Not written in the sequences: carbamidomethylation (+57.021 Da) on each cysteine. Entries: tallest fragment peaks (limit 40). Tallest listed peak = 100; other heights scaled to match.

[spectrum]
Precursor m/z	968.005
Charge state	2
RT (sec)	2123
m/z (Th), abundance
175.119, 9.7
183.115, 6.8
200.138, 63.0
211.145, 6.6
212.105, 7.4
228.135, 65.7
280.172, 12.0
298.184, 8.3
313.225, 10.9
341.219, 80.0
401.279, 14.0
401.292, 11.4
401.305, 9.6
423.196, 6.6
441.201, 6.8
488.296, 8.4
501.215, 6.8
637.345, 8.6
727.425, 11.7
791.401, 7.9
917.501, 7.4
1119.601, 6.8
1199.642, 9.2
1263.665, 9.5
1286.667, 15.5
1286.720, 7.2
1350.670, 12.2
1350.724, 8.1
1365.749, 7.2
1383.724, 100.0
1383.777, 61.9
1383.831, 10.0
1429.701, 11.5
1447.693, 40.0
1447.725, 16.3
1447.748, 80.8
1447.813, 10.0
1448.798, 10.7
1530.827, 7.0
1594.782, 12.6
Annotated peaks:
* 175.12 = y1
* 200.14 = a2
* 228.14 = b2
* 313.23 = a3
* 341.22 = b3
* 401.29 = y3
* 488.30 = b4
* 791.40 = y6
* 1119.60 = y9
* 1199.64 = y11-CH4SO
* 1286.67 = y12-CH4SO
* 1350.67 = y12
* 1383.72 = y13-CH4SO
* 1429.70 = y13-H2O
* 1447.73 = y13
* 1594.78 = y14
Interpretation: NLIFPSGSTNLM[Oxidation]QDILR, uncertain, 50% / NIIFPSGSTNLM[Oxidation]QDILR, uncertain, 50%
Leucine and isoleucine cannot be told apart here.
Neutral mass: 1933.995 Da

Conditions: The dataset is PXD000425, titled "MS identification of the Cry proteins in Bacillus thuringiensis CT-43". Sample origin: Bacillus thuringiensis. Conditions of this sample: strain: CT-43. Enzyme used for proteolysis: trypsin.